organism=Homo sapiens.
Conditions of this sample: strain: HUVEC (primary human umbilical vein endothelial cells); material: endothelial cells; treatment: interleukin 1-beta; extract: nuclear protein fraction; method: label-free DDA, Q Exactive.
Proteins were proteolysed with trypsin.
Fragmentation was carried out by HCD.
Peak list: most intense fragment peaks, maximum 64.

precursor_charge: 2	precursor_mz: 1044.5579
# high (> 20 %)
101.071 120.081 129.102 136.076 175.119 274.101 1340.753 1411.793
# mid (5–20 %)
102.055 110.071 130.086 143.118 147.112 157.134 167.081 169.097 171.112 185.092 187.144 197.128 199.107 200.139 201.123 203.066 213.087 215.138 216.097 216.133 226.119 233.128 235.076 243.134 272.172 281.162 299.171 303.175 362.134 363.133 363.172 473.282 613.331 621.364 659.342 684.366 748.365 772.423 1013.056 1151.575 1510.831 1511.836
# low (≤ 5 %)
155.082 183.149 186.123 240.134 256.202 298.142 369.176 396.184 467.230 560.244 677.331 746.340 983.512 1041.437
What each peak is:
mz,ion
175.119,y1
303.175,y3
473.282,y5
659.342,y7
772.423,y8
1340.753,y14
1411.793,y15
1510.831,y16
216.133,b2
363.172,b3
677.331,b6
748.365,b7
199.107,b2-NH3
299.171,b3-CH4SO
560.244,b5-H2O
613.331,b6-CH4SO
684.366,b7-CH4SO
363.133,internal-M[+15.9949]SQ
101.071,imm Q
102.055,imm E
1511.836,y16 iso1
Match: SKM[+15.9949]SQVAPSLSALIGEAVGAR
P(correct): 99%
Calculated mass: 2087.1045 Da | Error: -1.6 ppm | Neutral mass: 2087.101 Da